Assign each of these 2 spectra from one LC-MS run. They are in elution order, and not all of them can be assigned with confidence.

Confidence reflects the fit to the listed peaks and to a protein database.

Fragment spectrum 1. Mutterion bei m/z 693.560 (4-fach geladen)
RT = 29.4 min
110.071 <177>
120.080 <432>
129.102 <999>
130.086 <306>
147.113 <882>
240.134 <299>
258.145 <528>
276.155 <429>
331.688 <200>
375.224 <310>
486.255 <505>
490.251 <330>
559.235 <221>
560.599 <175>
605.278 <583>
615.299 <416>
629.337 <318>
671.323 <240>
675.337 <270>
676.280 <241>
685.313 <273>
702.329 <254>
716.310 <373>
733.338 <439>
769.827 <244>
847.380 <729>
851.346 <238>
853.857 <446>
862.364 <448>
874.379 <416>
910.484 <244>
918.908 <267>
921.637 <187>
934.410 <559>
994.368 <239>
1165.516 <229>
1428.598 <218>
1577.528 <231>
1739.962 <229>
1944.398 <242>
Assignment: KEDLESGDGNNNQHANLSNQDDVEK isolated at M+1 (confidence 90%)
Monoisotopic mass: 2769.2074 Da
Assigned peaks:
  147.113 y1
  276.155 y2
  375.224 y3
  490.251 y4
  605.278 y5
  733.338 y6
  847.380 y7
  934.410 y8
  685.313 y12(2+)
  258.145 b2
  486.255 b4
  615.299 b5
  702.329 b6
  874.379 b8
  769.827 b14(2+)
  862.364 b16(2+)
  918.908 b17(2+)
  129.102 y1-H2O
  130.086 y1-NH3
  716.310 y6-NH3
  240.134 b2-H2O
  853.857 b16-NH3(2+)
  110.071 imm. H

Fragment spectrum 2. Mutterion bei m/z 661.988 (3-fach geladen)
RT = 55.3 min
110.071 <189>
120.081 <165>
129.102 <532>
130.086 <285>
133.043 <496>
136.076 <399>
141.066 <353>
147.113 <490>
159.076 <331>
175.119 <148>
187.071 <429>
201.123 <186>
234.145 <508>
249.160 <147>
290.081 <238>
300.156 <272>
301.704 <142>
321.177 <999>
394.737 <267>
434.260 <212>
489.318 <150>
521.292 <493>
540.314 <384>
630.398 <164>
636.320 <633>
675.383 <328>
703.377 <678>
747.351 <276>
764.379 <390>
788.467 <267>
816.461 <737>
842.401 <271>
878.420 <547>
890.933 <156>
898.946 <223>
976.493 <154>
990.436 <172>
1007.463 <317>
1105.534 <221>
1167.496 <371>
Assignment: ADLAK(+42.01)YIC(+57.02)ENQDSISSK (confidence 75%); alternatively (+42.01)-ADLAKYIC(+57.02)ENQDSISSK (confidence 15%)
Same sequence; the site is what is uncertain.
Assigned peaks, taking the likeliest candidate:
  147.113 y1
  234.145 y2
  321.177 y3
  434.260 y4
  521.292 y5
  636.320 y6
  764.379 y7
  878.420 y8
  1007.463 y9
  1167.496 y10
  187.071 b2
  300.156 b3
  129.102 y1-H2O
  130.086 y1-NH3
  747.351 y7-NH3
  990.436 y9-NH3
  890.933 y15-NH3(2+)
  159.076 a2
  201.123 SI internal
  290.081 C(+57.02)E internal
  133.043 imm. C(cam)
  136.076 imm. Y

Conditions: The sample material stems from Homo sapiens. Recorded for this sample: clinical group: histologically normal; time: adult; material: ovary; extract: SDS-PAGE gel protein fractionation; method: gel fractionation, LTQ Orbitrap Elite; fraction: 12. Protease for the digest: trypsin. Peptides were fragmented with HCD.